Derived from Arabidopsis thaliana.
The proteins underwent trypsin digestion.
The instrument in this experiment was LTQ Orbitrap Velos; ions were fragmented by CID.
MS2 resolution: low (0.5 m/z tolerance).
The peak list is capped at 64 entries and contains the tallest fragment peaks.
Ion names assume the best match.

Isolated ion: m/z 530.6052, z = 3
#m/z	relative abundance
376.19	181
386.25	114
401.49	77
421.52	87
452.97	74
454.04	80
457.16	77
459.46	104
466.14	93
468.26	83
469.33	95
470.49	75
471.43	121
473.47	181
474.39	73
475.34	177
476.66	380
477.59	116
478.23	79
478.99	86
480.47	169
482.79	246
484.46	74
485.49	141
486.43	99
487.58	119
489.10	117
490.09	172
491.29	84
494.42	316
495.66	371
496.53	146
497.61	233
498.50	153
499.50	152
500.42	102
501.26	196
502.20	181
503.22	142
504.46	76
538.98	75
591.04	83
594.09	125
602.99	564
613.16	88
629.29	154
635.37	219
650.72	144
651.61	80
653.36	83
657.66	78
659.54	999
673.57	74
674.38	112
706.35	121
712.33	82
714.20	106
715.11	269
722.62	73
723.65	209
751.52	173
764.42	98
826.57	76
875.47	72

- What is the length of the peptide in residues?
  14 residues long.

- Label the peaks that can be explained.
  659.54 -> y11(2+), 602.99 -> y10(2+), 635.37 -> y5, 723.65 -> y12(2+), 376.19 -> y3, 475.34 -> y4, 386.25 -> b4, 764.42 -> y6, 712.33 -> b7, 478.23 -> b9(2+), 826.57 -> b8, 538.98 -> y9(2+), 722.62 -> b13(2+)

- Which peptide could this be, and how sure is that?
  {"SGQLKPTNEC[+57.0215]VTQK": 0.99}